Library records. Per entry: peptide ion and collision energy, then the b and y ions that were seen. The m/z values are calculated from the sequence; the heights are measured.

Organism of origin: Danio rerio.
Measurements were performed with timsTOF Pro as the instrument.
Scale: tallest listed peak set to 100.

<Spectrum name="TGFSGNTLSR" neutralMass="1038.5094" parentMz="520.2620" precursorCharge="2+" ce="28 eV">
<Mz>262.151 306.145 375.235 393.177 476.283 564.241 590.326 647.347 734.379 778.373 881.448 938.469</Mz>
<relInt>14 13 19 15 19 4 10 68 100 10 16 28</relInt>
<ann>"y2" "b3" "y3" "b4" "y4" "b6" "y5" "y6" "y7" "b8" "y8" "y9"</ann>
</Spectrum>

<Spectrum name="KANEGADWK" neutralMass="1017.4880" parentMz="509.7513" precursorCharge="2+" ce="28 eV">
<Mz>314.182 333.192 443.225 448.219 500.246 519.256 571.283 576.278 686.310 705.320 819.363 872.390 890.400</Mz>
<relInt>11 89 8 19 22 25 8 20 100 18 25 16 23</relInt>
<ann>"b3" "y2" "b4" "y3" "b5" "y4" "b6" "y5" "b7" "y6" "y7" "b8" "y8"</ann>
</Spectrum>

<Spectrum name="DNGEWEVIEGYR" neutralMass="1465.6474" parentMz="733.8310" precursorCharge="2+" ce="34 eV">
<Mz>287.099 338.182 395.204 416.141 524.246 602.221 637.330 731.263 736.399 830.332 865.441 943.416 1051.521 1072.458 1180.563 1237.585</Mz>
<relInt>10 8 94 67 71 45 54 61 100 31 95 18 42 41 25 9</relInt>
<ann>"b3" "y2" "y3" "b4" "y4" "b5" "y5" "b6" "y6" "b7" "y7" "b8" "y8" "b9" "y9" "y10"</ann>
</Spectrum>